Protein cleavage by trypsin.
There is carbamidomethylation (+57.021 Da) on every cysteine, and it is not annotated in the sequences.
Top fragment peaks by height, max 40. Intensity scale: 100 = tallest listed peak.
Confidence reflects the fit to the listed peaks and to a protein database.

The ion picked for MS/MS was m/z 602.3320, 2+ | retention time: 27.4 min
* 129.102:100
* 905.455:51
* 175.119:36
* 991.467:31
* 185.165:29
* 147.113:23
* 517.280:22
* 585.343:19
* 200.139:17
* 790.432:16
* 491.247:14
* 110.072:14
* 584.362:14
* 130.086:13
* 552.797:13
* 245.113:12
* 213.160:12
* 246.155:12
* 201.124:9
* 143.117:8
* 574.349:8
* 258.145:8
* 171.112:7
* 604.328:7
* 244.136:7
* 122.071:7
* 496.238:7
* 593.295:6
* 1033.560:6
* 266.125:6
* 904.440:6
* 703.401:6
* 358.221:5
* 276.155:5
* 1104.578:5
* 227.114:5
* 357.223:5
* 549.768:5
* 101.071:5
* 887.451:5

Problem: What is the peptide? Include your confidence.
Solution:
1. VAKN[Deamidated]SVISQEK | near certain, 99%

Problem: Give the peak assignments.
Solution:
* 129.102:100 y1-H2O
* 905.455:51 y8
* 175.119:36 unassigned
* 991.467:31 unassigned
* 185.165:29 unassigned
* 147.113:23 y1
* 517.280:22 y9++
* 585.343:19 unassigned
* 200.139:17 unassigned
* 790.432:16 y7
* 491.247:14 y4
* 110.072:14 unassigned
* 584.362:14 unassigned
* 130.086:13 y1-NH3
* 552.797:13 y10++
* 245.113:12 unassigned
* 213.160:12 unassigned
* 246.155:12 unassigned
* 201.124:9 unassigned
* 143.117:8 a2
* 574.349:8 unassigned
* 258.145:8 y2-H2O
* 171.112:7 b2
* 604.328:7 y5
* 244.136:7 unassigned
* 122.071:7 unassigned
* 496.238:7 unassigned
* 593.295:6 unassigned
* 1033.560:6 y9
* 266.125:6 unassigned
* 904.440:6 unassigned
* 703.401:6 y6
* 358.221:5 unassigned
* 276.155:5 y2
* 1104.578:5 y10
* 227.114:5 unassigned
* 357.223:5 unassigned
* 549.768:5 unassigned
* 101.071:5 imm. Q
* 887.451:5 y8-H2O

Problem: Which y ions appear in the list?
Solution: y1, y2, y4, y5, y6, y7, y8, y9 and y10.

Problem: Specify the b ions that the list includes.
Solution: b2.

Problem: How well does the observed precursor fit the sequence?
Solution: Calculated m/z: 602.3326; error: -1.0 ppm.

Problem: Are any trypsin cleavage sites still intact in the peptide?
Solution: The sequence shows 1: after K3.